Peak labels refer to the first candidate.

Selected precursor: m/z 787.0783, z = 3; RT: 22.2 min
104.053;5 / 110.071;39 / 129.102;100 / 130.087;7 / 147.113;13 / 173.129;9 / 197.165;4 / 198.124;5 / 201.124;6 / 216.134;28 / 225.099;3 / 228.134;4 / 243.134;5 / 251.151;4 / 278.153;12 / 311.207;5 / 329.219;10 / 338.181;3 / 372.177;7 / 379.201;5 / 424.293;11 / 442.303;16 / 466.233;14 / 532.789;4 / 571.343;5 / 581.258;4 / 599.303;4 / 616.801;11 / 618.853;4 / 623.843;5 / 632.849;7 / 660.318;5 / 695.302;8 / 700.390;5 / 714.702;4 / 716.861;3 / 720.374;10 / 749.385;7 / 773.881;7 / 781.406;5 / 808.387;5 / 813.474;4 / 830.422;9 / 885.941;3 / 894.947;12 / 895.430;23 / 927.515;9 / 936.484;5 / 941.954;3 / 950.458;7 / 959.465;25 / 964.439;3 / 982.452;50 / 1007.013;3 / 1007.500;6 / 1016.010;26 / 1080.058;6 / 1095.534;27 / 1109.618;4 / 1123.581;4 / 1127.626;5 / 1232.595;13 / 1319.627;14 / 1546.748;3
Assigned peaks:
129.102 → y1-H2O
982.452 → y9
110.071 → immonium H
216.134 → int SK
1095.534 → y10
1016.010 → y18²⁺
959.465 → y17²⁺
442.303 → b4
466.233 → y4
1319.627 → y12
1232.595 → y11
147.113 → y1
894.947 → y16²⁺
278.153 → y2
424.293 → b4-H2O
616.801 → y11²⁺
329.219 → b3
720.374 → y19³⁺
173.129 → a2
927.515 → b8
830.422 → y15²⁺
695.302 → y6
749.385 → y20³⁺
632.849 → b11²⁺
130.087 → y1-NH3
773.881 → y14²⁺
950.458 → y17-H2O²⁺
372.177 → int LEE
201.124 → b2
1007.500 → y18-NH3²⁺
1080.058 → y19²⁺
700.390 → b6
623.843 → b11-H2O²⁺
311.207 → b3-H2O
379.201 → y3
660.318 → y12²⁺
1127.626 → b10
808.387 → y7
104.053 → immonium M
243.134 → int LE
781.406 → precursor-NH3³⁺
571.343 → b5
198.124 → int SK-H2O
228.134 → int IN
581.258 → y5
1123.581 → y20²⁺
813.474 → b7
251.151 → int HL
1109.618 → b10-H2O
338.181 → int LSH
885.941 → y16-H2O²⁺
225.099 → int SH
716.861 → y13²⁺
1546.748 → y14
964.439 → y9-H2O
Plausible peptides:
1. LSKLEEINLSHLSSLNDSTMK, probability 0.99
Chemical formula: C100H171N27O36S | Explained intensity: 92% | Cleavages seen: 19 of 20 | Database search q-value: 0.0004 | Protein match: Protein DIA2 (DIA2, Q08496) | Location: 616-636 | Taxon: Saccharomyces cerevisiae | Observed mass: 2358.213 Da | Order not shown by the fragments: none

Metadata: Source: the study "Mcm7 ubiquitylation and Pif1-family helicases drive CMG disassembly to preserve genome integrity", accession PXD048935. This sample is of Saccharomyces cerevisiae origin. Experimental condition: strain: W303 background; material: cell extract immunoprecipitate; time: mid S-phase; extract: IgG immunoprecipitation, gel lane cut into 40 slices. The proteins had been digested by trypsin. Note that the instrument was Orbitrap Exploris 480.